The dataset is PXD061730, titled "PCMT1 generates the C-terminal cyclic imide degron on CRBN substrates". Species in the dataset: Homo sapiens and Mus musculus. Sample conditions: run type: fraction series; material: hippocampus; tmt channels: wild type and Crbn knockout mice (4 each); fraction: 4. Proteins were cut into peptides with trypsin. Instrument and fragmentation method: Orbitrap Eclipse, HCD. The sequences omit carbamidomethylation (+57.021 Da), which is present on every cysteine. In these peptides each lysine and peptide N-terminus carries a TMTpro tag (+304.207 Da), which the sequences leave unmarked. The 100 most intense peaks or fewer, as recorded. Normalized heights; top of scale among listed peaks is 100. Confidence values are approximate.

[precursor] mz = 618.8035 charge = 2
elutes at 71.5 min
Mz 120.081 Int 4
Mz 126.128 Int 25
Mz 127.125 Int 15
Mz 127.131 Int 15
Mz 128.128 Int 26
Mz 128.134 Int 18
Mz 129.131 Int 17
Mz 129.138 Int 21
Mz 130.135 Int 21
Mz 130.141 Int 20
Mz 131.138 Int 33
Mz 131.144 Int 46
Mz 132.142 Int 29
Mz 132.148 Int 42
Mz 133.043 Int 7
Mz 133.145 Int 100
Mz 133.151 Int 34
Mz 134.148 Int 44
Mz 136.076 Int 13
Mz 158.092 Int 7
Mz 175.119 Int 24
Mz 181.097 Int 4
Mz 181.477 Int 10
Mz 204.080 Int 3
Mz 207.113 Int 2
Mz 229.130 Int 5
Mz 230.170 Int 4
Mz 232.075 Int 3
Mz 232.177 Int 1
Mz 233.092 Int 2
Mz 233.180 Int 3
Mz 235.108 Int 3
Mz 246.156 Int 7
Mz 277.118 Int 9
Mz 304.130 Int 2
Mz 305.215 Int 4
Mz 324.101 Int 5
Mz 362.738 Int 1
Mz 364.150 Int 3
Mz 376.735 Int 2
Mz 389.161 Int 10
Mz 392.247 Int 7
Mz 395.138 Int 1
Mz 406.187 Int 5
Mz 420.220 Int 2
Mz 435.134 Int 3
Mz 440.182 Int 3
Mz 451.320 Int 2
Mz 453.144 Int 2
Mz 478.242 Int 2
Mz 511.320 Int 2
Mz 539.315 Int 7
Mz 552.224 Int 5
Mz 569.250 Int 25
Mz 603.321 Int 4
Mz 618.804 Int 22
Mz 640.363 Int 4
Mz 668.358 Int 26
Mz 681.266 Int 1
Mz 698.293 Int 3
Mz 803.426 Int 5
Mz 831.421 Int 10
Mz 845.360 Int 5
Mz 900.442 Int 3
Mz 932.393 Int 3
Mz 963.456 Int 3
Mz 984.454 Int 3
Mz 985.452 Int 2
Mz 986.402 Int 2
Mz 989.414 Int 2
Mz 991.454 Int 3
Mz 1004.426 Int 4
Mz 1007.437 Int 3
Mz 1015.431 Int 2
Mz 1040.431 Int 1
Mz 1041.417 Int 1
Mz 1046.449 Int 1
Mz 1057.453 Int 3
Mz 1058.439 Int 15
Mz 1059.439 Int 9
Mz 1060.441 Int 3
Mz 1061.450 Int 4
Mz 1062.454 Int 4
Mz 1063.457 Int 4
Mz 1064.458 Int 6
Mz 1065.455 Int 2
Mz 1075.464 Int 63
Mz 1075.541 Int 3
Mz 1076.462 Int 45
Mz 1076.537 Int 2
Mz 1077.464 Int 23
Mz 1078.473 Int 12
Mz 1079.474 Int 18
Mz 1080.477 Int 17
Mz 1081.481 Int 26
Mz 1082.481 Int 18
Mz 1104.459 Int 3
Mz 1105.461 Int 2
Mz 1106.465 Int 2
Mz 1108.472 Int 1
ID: SFEYCAR - confident
PTMs: only the fixed ones; Molecular formula: C48[13C]7H82N12[15N]2O16S; Precursor error: -0.4 ppm; Intensity explained: 66%; Bond coverage: 6 of 6
Marked peaks:
- 120.081: imm(F)
- 126.128: reporter
- 127.125: reporter
- 127.131: reporter
- 128.128: reporter
- 128.134: reporter
- 129.131: reporter
- 129.138: reporter
- 130.135: reporter
- 130.141: reporter
- 131.138: reporter
- 131.144: reporter
- 132.142: reporter
- 132.148: reporter
- 133.043: imm(C(cam))
- 133.145: reporter
- 133.151: reporter
- 134.148: reporter
- 136.076: imm(Y)
- 158.092: y1-NH3
- 175.119: y1
- 229.130: y2-NH3
- 246.156: y2
- 305.215: cleaved tag
- 389.161: y3-NH3
- 392.247: b1
- 395.138: internal-YCA
- 406.187: y3
- 435.134: internal-EYC-H2O
- 440.182: internal-FEY
- 453.144: internal-EYC
- 511.320: a2
- 539.315: b2
- 552.224: y4-NH3
- 569.250: y4
- 618.804: parent++
- 640.363: a3
- 668.358: b3
- 681.266: y5-NH3
- 698.293: y5
- 803.426: a4
- 831.421: b4
- 845.360: y6
- 963.456: a5
- 991.454: b5